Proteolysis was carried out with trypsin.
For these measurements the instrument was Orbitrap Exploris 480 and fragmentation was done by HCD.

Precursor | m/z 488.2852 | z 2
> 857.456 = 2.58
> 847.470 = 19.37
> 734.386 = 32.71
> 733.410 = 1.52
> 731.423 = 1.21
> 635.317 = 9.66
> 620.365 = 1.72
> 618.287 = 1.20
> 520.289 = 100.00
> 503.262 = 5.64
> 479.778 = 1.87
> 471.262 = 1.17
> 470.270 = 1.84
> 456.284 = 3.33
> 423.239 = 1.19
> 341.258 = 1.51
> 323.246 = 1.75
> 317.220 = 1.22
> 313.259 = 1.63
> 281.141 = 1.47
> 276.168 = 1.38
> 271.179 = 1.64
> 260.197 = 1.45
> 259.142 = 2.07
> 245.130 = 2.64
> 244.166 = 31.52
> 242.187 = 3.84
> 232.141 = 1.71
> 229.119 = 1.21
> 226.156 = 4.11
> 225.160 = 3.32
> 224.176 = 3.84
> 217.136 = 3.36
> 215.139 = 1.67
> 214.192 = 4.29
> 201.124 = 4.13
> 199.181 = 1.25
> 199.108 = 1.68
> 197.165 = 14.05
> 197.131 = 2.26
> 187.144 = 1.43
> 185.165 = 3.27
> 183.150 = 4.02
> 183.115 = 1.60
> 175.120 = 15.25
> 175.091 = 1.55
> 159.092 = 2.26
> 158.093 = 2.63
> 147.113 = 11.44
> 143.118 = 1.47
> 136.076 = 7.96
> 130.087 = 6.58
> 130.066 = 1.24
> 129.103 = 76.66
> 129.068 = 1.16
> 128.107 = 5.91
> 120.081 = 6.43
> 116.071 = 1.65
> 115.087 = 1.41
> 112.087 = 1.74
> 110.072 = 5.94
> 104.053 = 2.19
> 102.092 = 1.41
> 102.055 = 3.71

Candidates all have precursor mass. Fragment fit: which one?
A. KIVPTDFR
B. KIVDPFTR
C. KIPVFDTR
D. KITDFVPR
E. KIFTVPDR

It's B: KIVDPFTR.

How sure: 99%
Peaks accounted for: imm(R-NH3) = 112.087; imm(F) = 120.081; y1-NH3 = 158.093; y1 = 175.120; a2 = 214.192; int(PF-CO) = 217.136; b2-H2O = 224.176; b2-NH3 = 225.160; b2 = 242.187; int(PF) = 245.130; y2-NH3 = 259.142; y2 = 276.168; a3 = 313.259; b3-H2O = 323.246; b3 = 341.258; y3 = 423.239; b4 = 456.284; y4-NH3 = 503.262; y4 = 520.289; y5-NH3 = 618.287; y5 = 635.317; y6 = 734.386; y7 = 847.470